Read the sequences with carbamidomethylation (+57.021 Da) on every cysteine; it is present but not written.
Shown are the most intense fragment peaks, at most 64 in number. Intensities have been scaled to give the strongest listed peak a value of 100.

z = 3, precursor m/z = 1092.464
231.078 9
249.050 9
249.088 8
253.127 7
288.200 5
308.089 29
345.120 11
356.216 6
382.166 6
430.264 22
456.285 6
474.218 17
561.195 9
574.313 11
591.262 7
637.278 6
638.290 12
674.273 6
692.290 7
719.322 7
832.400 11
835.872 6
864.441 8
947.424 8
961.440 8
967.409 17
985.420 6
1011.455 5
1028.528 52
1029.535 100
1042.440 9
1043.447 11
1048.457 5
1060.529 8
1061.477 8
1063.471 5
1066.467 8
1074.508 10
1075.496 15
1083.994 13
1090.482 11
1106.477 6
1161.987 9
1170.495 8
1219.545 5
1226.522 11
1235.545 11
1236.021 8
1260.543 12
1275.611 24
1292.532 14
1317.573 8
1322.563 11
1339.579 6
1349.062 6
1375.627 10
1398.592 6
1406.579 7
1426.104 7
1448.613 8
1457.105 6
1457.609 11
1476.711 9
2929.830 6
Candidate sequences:
- GGTM[+15.9949]TDLDEQEDESM[+15.9949]ETVGKEEEEGSPSVK: 90%
Mods: oxidation on M4 and oxidation on M15; Formula: C129H207N33O62S2; Intensity explained: 30%; From protein: SWI/SNF complex subunit SMARCC2 (smarcc2, A0A8M9Q5E9); Residues: 372-401; Taxon: Danio rerio; Precursor neutral mass: 3274.370 Da; Residues whose order the peaks leave open: G1-M4, D8-E9, E11-V18, G19-K20, G25-S26, P27-K30
Labelled peaks:
231.078 9 n/a
249.050 9 n/a
249.088 8 n/a
253.127 7 n/a
288.200 5 n/a
308.089 29 n/a
345.120 11 b4-H2O
356.216 6 n/a
382.166 6 n/a
430.264 22 y4
456.285 6 n/a
474.218 17 n/a
561.195 9 b6-H2O
574.313 11 y6
591.262 7 n/a
637.278 6 n/a
638.290 12 y12^2
674.273 6 b7-H2O
692.290 7 b7
719.322 7 n/a
832.400 11 y8
835.872 6 n/a
864.441 8 n/a
947.424 8 n/a
961.440 8 y9
967.409 17 n/a
985.420 6 n/a
1011.455 5 n/a
1028.528 52 n/a
1029.535 100 n/a
1042.440 9 n/a
1043.447 11 n/a
1048.457 5 n/a
1060.529 8 n/a
1061.477 8 n/a
1063.471 5 n/a
1066.467 8 n/a
1074.508 10 n/a
1075.496 15 n/a
1083.994 13 n/a
1090.482 11 y10
1106.477 6 y20^2
1161.987 9 y21-NH3^2
1170.495 8 y21^2
1219.545 5 n/a
1226.522 11 y22-NH3^2
1235.545 11 n/a
1236.021 8 n/a
1260.543 12 n/a
1275.611 24 y12
1292.532 14 y23^2
1317.573 8 n/a
1322.563 11 n/a
1339.579 6 n/a
1349.062 6 y24^2
1375.627 10 n/a
1398.592 6 n/a
1406.579 7 y25^2
1426.104 7 n/a
1448.613 8 y26-NH3^2
1457.105 6 y26^2
1457.609 11 y26^2 iso1
1476.711 9 n/a
2929.830 6 n/a

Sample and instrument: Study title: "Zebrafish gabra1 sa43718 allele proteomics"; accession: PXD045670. The sample comes from Danio rerio. Sample conditions: material: whole brain homogenate. Digested with trypsin. The mass spectrometer was Q Exactive.